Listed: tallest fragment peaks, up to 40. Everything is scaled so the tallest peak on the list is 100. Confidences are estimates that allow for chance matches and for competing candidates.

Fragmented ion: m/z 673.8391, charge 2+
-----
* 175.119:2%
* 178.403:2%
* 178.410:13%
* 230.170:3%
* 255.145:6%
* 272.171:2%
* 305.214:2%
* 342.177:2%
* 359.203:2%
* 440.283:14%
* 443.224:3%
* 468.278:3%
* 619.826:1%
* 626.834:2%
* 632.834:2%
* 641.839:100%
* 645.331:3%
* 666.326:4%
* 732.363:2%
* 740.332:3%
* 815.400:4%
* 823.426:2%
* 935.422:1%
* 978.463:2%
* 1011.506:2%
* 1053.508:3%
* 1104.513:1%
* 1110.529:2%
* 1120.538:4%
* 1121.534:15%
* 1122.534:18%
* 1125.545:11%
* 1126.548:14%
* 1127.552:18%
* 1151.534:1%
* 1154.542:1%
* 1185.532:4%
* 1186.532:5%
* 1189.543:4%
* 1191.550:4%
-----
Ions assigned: 175.12 y1; 272.17 y2; 359.20 y3; 645.33 y6; 732.36 y7; 468.28 b1; 255.15 y2-NH3; 342.18 y3-NH3; 443.22 y4-NH3; 815.40 y8-CH4SO; 823.43 b5-CH4SO; 1011.51 b7-CH4SO; 1154.54 b8-H2O; 440.28 a1; 641.84 precursor-CH4SO²⁺; 305.21 intact tag
Likeliest peptide: [TMTpro]-YM[Oxidation]SGQTSPR
Chance of being right: 90%
PTMs: a TMTpro tag on the N-terminus and oxidation on M2 | Elemental formula: C50[13C]7H92N14[15N]2O19S | Precursor mass error: +1.2 ppm | Intensity explained: 52% | Backbone bonds with an ion: 6 of 8 | From protein: Rab5 GDP/GTP exchange factor (RABGEF1, Q9UJ41) | Measured neutral mass: 1345.664 Da | Order taken from the database: G4-T6

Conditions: In terms of species, the sample is from Homo sapiens. Sample details: strain: HCT116; material: cell lysate; extract: soluble fraction after 48-58 °C heat gradient; multiplexed treatments: water control, O-acetyl-ADP-ribose, ADP-ribose, nicotinamide, NAD, AMP (1 mM each). Digestion: trypsin. Instrument and fragmentation method: Orbitrap Fusion Lumos, HCD.